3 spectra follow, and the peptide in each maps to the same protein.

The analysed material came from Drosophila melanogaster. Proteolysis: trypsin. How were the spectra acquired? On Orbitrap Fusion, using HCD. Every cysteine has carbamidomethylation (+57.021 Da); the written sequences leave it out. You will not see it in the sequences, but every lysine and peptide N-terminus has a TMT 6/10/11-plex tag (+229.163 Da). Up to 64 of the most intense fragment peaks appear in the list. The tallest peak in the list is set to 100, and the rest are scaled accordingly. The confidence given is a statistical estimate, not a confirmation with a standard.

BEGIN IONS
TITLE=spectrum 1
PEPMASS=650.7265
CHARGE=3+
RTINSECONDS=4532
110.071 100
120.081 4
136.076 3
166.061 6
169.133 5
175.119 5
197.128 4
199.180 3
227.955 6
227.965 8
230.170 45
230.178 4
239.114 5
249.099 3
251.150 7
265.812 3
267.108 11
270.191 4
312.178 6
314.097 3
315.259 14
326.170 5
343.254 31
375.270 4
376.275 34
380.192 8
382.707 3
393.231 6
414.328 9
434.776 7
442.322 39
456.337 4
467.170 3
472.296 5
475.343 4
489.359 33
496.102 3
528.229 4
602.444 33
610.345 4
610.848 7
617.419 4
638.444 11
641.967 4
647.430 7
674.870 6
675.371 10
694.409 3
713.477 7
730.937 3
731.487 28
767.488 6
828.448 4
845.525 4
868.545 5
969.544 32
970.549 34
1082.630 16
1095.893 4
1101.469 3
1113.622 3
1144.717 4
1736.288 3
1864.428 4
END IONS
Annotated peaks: y1 (376.275); y2 (489.359); y3 (602.444); y4 (731.487); y5 (868.545); y5++ (434.776); b1 (343.254); b2 (442.322); b4 (638.444); b5 (767.488); b7 (969.544); b8 (1082.630); b9++ (610.345); b10++ (674.870); y4-H2O (713.477); a1 (315.259); a2 (414.328); int(VP-CO) (169.133); int(VP) (197.128); int(HE-CO) (239.114); int(HE-H2O) (249.099); int(LH) (251.150); int(HE) (267.108); int(PVE) (326.170); int(LHE) (380.192); int(PVESD) (528.229); imm(H) (110.071); intact tag (230.170); b10++ isotope (675.371); b7 isotope (970.549)
Peptide matches:
#1 LVPVESDLHEIIK, 0.99

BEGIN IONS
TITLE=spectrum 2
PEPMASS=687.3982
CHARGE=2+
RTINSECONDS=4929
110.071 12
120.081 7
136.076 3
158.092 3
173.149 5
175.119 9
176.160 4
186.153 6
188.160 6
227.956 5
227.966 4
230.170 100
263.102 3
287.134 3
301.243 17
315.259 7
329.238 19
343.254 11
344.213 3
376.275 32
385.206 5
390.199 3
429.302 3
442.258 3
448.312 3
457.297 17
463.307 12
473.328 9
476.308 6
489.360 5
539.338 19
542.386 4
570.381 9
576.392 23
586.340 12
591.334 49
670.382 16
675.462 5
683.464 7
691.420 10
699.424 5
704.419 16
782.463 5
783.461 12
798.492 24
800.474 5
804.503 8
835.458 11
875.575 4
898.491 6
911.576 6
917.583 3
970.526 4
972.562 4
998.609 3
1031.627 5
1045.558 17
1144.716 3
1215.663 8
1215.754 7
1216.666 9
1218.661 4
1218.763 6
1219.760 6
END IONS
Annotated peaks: y1 (376.275); y2 (539.338); y3 (670.382); y4 (783.461); y5 (898.491); y6 (1045.558); b1 (329.238); b2 (476.308); b3 (591.334); b4 (704.419); b5 (835.458); a1 (301.243); a2 (448.312); imm(F) (120.081); imm(Y) (136.076); intact tag (230.170)
Peptide matches:
#1 VFDIMYK, 0.99

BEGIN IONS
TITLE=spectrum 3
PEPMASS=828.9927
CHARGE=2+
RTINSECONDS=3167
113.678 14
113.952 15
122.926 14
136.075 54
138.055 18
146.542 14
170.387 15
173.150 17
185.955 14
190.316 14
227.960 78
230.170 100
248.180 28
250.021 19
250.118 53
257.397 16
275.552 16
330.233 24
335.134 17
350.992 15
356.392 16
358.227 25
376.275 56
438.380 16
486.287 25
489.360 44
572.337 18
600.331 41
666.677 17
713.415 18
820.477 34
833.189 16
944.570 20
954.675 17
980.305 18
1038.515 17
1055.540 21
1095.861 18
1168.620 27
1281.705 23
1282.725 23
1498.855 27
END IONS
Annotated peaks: y1 (376.275); y2 (489.360); y6 (944.570); b1 (358.227); b2 (486.287); b3 (600.331); b4 (713.415); b7 (1055.540); b8 (1168.620); b9 (1281.705); y9-NH3 (1282.725); b7-NH3 (1038.515); a1 (330.233); a3 (572.337); parent-NH3++ (820.477); intact tag (230.170)
Peptide matches:
#1 QQNINNNLIK, 0.99

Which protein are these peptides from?
Serine/threonine-protein kinase hippo (hpo, Q8T0S6).

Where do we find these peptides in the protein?
VFDIMYK (41-47), LVPVESDLHEIIK (72-84), QQNINNNLIK (659-668).

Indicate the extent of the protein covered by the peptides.
A total of 30 of 669 residues (4%).